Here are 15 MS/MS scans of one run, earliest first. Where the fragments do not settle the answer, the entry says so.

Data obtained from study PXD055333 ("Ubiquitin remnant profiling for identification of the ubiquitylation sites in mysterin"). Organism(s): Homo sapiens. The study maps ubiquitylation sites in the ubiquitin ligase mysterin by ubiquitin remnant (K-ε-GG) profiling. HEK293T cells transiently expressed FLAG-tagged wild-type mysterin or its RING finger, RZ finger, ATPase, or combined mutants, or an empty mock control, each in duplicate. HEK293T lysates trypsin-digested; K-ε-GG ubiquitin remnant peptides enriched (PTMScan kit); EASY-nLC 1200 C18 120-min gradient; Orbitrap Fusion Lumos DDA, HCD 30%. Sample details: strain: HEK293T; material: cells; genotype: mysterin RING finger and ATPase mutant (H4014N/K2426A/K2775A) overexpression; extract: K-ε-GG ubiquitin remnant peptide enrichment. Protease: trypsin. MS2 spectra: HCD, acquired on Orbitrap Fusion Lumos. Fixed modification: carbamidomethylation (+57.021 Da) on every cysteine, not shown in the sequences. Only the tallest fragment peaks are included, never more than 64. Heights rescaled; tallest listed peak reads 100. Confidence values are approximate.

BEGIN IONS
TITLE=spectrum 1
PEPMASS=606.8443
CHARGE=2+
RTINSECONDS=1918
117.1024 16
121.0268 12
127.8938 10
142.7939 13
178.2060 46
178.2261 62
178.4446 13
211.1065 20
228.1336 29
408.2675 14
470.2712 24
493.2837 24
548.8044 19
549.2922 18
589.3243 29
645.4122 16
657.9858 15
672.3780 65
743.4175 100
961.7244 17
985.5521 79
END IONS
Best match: VQK(gg)AGQQALR (prob. 0.90)
Peak annotations: 211.1065 b2-NH3 | 228.1336 b2 | 470.2712 b3 | 493.2837 y8²⁺ | 672.3780 y6 | 743.4175 y7 | 985.5521 y8

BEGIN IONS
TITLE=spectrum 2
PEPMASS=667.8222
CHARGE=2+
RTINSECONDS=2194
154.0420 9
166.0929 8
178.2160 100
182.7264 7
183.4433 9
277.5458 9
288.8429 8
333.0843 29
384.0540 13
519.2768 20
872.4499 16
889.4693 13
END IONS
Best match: GDCLQK(gg)GESVK (prob. 0.90)
Peak annotations: 333.0843 b3 | 519.2768 y5 | 872.4499 y7-NH3 | 889.4693 y7

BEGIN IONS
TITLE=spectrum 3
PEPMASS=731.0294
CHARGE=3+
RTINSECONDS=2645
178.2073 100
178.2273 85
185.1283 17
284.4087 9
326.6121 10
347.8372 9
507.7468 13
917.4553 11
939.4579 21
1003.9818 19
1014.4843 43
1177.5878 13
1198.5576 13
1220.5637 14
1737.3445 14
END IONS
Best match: LAELQAK(gg)HGDPGDAAQQEAK (prob. 0.60); else anything else (prob. 0.40)
Peak annotations: 185.1283 b2 | 507.7468 y10²⁺ | 939.4579 y17²⁺ | 1003.9818 y18²⁺ | 1014.4843 y10 | 1177.5878 b10

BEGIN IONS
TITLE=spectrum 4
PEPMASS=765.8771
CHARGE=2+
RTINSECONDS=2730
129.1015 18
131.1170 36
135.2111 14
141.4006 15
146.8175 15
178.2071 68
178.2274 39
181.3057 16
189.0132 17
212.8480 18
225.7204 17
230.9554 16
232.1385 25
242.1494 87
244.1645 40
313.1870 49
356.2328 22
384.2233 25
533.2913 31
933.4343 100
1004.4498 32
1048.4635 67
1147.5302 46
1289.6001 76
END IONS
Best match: LQAAVDGPMDKKEE (prob. 0.90)
Peak annotations: 242.1494 b2 | 313.1870 b3 | 384.2233 b4 | 533.2913 y4 | 933.4343 y8 | 1048.4635 y9 | 1147.5302 y10 | 1289.6001 y12

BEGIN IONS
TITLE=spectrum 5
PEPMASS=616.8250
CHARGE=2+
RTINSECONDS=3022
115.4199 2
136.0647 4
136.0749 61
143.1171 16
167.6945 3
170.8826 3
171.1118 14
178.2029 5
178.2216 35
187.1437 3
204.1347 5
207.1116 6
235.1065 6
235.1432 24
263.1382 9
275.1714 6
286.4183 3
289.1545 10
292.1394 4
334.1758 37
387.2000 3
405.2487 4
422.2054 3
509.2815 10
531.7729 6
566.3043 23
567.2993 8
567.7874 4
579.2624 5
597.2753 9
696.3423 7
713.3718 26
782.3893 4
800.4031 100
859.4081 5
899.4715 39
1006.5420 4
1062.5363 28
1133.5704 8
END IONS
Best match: VAYVSFGPHAGK (prob. 0.99)
Peak annotations: 136.0749 imm(Y) | 143.1171 a2 | 171.1118 b2 | 204.1347 y2 | 207.1116 int(AY-CO) | 235.1065 int(AY) | 235.1432 int(YV-CO) | 263.1382 int(YV) | 275.1714 y3 | 292.1394 int(GPH) | 334.1758 b3 | 509.2815 y5 | 531.7729 y10²⁺ | 566.3043 y6 | 696.3423 y7-NH3 | 713.3718 y7 | 782.3893 y8-H2O | 800.4031 y8 | 899.4715 y9 | 1062.5363 y10 | 1133.5704 y11

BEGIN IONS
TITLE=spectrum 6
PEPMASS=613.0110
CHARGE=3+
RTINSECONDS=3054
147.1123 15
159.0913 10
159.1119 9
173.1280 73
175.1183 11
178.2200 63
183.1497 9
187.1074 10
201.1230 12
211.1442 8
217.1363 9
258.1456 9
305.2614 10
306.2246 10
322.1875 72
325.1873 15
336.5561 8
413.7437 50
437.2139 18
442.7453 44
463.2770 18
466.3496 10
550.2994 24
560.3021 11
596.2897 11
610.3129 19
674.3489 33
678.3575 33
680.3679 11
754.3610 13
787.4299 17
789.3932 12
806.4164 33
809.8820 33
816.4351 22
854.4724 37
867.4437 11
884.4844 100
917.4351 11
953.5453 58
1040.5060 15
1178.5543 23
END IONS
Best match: K(gg)ESKGPIVPLNVADQK (prob. 0.70); else KESK(gg)GPIVPLNVADQK (prob. 0.20)
Peak annotations under the best match: 147.1123 y1 | 258.1456 y2-NH3 | 325.1873 int(PLN) | 442.7453 y8²⁺ | 560.3021 y5 | 674.3489 y6 | 787.4299 y7 | 854.4724 b7 | 884.4844 y8 | 953.5453 b8

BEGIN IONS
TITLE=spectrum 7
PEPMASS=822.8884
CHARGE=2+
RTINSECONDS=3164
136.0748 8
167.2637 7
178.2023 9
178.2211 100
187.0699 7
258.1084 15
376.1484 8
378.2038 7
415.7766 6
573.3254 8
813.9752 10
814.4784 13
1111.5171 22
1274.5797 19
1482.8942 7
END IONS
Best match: GEALYGYCNLK(gg)DK (prob. 0.85); else anything else (prob. 0.15)
Peak annotations: 136.0748 imm(Y) | 187.0699 b2 | 258.1084 b3 | 1111.5171 y8 | 1274.5797 y9

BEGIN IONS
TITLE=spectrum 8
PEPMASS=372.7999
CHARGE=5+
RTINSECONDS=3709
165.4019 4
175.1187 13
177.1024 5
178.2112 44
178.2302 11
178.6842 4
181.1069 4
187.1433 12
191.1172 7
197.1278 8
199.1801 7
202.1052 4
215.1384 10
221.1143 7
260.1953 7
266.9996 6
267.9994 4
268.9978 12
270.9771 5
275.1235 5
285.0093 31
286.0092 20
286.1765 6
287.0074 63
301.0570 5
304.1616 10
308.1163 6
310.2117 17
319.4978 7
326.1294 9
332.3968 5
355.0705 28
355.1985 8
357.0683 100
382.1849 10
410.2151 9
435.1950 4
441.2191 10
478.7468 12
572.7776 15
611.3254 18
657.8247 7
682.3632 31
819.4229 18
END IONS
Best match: LTLAFGIGMHHAGLHER (prob. 0.99)
Peak annotations: 175.1187 y1 | 187.1433 a2 | 197.1278 b2-H2O | 215.1384 b2 | 221.1143 y3²⁺ | 286.1765 int(TLA) | 304.1616 y2 | 310.2117 b3-H2O | 319.4978 y8³⁺ | 326.1294 int(GMH) | 382.1849 y10³⁺ | 410.2151 y7²⁺ | 441.2191 y3 | 478.7468 y8²⁺ | 572.7776 y10²⁺ | 611.3254 y5 | 657.8247 y12²⁺ | 682.3632 y6 | 819.4229 y7

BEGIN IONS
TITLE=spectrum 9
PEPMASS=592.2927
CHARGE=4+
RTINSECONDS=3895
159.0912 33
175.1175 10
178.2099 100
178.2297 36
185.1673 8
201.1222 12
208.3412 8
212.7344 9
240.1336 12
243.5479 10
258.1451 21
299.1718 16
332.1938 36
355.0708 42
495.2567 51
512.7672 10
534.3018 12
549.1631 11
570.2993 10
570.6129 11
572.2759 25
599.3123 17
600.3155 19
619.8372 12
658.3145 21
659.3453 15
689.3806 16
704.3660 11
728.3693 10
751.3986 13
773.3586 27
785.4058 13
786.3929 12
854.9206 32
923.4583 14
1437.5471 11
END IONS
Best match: K(gg)VEQWKEKFFEDYYGQK (prob. 0.75); else KVEQWKEK(gg)FFEDYYGQK (prob. 0.10); else anything else (prob. 0.15)
Peak annotations under the best match: 159.0912 imm(W) | 258.1451 y2-NH3 | 332.1938 y3 | 495.2567 y4 | 512.7672 b7-H2O²⁺ | 599.3123 b4 | 658.3145 y5 | 659.3453 b9²⁺ | 773.3586 y6 | 785.4058 b5 | 854.9206 b12²⁺

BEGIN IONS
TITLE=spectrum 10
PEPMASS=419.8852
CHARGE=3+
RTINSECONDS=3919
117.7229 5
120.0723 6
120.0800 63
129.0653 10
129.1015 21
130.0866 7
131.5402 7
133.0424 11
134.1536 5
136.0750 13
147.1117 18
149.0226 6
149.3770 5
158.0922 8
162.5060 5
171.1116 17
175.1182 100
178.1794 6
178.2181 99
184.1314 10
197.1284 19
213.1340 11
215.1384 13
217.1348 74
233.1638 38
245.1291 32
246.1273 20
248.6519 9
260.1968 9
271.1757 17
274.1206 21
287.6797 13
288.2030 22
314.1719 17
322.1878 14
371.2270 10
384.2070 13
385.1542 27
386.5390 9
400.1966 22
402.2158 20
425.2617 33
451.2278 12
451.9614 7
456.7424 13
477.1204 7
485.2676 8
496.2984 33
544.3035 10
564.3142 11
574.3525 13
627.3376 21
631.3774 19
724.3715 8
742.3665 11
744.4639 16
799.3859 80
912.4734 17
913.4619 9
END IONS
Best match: TPFLGDMAHIR (prob. 0.99)
Peak annotations: 120.0800 imm(F) | 158.0922 y1-NH3 | 171.1116 a2 | 175.1182 y1 | 213.1340 y3²⁺ | 217.1348 int(PF-CO) | 245.1291 int(PF) | 248.6519 y4²⁺ | 271.1757 y2-NH3 | 288.2030 y2 | 314.1719 y5²⁺ | 322.1878 int(AHI) | 400.1966 y7²⁺ | 425.2617 y3 | 456.7424 y8²⁺ | 496.2984 y4 | 627.3376 y5 | 742.3665 y6 | 799.3859 y7 | 912.4734 y8

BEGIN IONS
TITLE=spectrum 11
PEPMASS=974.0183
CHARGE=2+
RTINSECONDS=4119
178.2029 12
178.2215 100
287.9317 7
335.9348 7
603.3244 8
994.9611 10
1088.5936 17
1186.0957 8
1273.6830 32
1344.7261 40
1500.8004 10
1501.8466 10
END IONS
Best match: LADFGVAGQLTDTQIK(gg)R (prob. 0.90)
Peak annotations: 603.3244 b6 | 1088.5936 y8 | 1273.6830 y10 | 1344.7261 y11 | 1500.8004 y13

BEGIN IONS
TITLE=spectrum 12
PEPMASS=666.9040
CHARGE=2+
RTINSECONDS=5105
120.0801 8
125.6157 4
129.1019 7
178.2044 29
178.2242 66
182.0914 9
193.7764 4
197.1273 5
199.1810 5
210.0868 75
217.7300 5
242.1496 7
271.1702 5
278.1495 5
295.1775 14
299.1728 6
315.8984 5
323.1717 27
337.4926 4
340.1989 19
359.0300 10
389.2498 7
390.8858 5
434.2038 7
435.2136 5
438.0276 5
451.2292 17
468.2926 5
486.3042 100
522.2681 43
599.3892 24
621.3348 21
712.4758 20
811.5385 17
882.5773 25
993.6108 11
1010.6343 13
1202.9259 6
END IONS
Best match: AALKSKIVAEFR (prob. 0.90)
Peak annotations: 120.0801 imm(F) | 434.2038 y3-NH3 | 451.2292 y3 | 522.2681 y4 | 599.3892 b6 | 621.3348 y5 | 712.4758 b7 | 811.5385 b8 | 882.5773 b9 | 993.6108 b10-H2O

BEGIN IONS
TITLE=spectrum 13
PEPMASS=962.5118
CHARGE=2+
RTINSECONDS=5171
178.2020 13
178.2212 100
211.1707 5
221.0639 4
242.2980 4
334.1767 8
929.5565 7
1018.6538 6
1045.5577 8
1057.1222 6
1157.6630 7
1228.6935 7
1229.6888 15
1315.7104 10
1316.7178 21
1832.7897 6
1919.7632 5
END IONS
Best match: VAYFQSALDK(gg)LNEAIK (prob. 0.85); else anything else (prob. 0.15)
Peak annotations: 334.1767 b3 | 929.5565 y7 | 1157.6630 y9 | 1228.6935 y10 | 1315.7104 y11

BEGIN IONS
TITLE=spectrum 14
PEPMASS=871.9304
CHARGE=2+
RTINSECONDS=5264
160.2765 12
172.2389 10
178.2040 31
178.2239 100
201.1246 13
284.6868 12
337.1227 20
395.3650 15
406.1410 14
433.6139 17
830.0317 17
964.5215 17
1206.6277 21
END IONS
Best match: (ac)-MYSLNQEIK(gg)AFSR (prob. 0.90)
Peak annotations: 337.1227 b2 | 406.1410 b3-H2O | 964.5215 y7 | 1206.6277 y9

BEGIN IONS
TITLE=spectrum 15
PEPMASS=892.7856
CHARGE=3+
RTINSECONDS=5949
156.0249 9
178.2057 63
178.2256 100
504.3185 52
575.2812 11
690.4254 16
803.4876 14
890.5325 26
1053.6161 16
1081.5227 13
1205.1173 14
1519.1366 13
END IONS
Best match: YMQK(gg)MVADLVENSYSISVPIFK (prob. 0.60); else anything else (prob. 0.40)
Peak annotations: 504.3185 y4 | 690.4254 y6 | 803.4876 y7 | 890.5325 y8 | 1053.6161 y9